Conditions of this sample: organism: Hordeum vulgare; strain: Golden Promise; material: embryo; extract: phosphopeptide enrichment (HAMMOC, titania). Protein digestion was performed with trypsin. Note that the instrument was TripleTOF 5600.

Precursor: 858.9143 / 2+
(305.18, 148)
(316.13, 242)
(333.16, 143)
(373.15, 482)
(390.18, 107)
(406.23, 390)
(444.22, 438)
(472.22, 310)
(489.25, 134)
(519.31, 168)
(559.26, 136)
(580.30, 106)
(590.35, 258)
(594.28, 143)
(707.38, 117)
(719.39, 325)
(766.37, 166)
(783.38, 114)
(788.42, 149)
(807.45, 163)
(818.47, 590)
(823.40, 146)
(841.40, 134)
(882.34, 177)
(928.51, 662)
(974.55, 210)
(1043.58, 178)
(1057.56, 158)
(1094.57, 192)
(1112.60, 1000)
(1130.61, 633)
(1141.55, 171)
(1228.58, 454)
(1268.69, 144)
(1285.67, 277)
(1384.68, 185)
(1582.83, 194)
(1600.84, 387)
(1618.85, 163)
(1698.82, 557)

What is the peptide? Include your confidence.
QGFGVSS(ph)GVVEAITSAK
Probability correct: 99%
Runners-up: n/a

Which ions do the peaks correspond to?
305.18 y3, 406.23 y4, 519.31 y5, 590.35 y6, 719.39 y7, 818.47 y8, 974.55 y10, 1141.55 y11, 1228.58 y12, 1384.68 y14, 766.37 y15^2, 333.16 b3, 390.18 b4, 489.25 b5, 1043.58 y11-H3PO4, 1130.61 y12-H3PO4, 316.13 b3-NH3, 373.15 b4-NH3, 472.22 b5-NH3, 882.34 b9-NH3

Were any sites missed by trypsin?
None were missed.

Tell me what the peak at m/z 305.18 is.
For m/z 305.18, the assignment is y3: the last 3 residues (SAK), charge 1+.

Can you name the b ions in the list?
b3, b4 and b5.